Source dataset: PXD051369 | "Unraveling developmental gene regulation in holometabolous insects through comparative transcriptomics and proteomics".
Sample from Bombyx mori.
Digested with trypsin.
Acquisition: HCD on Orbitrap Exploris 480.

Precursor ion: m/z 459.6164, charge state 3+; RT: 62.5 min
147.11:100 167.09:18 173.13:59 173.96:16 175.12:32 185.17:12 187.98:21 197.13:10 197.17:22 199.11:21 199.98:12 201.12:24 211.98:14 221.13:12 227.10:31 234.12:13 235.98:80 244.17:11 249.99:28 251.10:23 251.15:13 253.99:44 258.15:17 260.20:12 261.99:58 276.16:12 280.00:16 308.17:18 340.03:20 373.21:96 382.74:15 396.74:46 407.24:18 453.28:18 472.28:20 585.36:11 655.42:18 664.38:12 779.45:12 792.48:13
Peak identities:
- y1 +K, 147.11
- y2 +E, 276.16
- y3 +P, 373.21
- y4 +V, 472.28
- y5 +L, 585.36
- y7 +GH, 779.45
- b6, 655.42
- b7 +H, 792.48
- b7^2, 396.74
- b8^2 +L, 453.28
- y2-H2O, 258.15
- internal-GHL, 308.17
- internal-IVGH, 407.24
First choice: K(+57.02)LSIVGHLVPEK
Confidence: fair
Competing matches: (+57.02)-KLSIVGHLVPEK [speculative]
Localization is not certain.
Neutral mass: 1375.827 Da